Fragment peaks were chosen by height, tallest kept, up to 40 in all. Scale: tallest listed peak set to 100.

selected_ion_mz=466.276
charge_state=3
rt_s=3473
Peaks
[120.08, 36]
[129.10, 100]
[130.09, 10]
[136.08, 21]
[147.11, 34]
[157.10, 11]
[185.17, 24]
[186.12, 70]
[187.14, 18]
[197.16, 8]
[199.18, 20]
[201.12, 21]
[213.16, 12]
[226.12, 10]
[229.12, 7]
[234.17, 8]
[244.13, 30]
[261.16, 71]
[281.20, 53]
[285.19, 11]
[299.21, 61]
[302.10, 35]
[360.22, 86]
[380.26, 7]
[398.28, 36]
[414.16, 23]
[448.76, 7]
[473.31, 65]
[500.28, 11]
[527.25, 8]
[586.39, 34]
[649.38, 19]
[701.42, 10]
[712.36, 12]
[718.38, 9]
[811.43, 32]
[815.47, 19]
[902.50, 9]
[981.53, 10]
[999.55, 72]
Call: VGKLPSGGDLIVNK
Probability: 99%
Could also be: n/a
Mods: none
Molecular formula: C62H109N17O19
Order not fixed by the main ion series: none
Assignments: 129.10 [a2] | 360.22 [y3] | 999.55 [y10] | 261.16 [y2] | 186.12 [internal GK] | 473.31 [y4] | 299.21 [internal GKL] | 398.28 [b4] | 586.39 [y5] | 147.11 [y1] | 811.43 [b9] | 244.13 [y2-NH3] | 185.17 [internal IV-CO] | 414.16 [internal PSGGD] | 201.12 [internal DL-CO] | 649.38 [y13++] | 815.47 [y8] | 213.16 [internal IV] | 157.10 [b2] | 285.19 [b3] | 500.28 [y10++] | 130.09 [y1-NH3] | 701.42 [y6] | 981.53 [y10-H2O] | 902.50 [y9] | 527.25 [internal PSGGDL] | 229.12 [internal DL] | 380.26 [b4-H2O]

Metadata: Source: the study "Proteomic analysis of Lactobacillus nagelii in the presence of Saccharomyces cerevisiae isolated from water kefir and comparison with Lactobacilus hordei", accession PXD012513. Experimental condition: organism: Liquorilactobacillus hordei; strain: TMW 1.1822; material: whole culture cells; treatment: none (single culture); time: 10 hour; medium: water kefir medium. Digestion of the proteins employed trypsin. MS instrument: Q Exactive HF | fragmentation: HCD.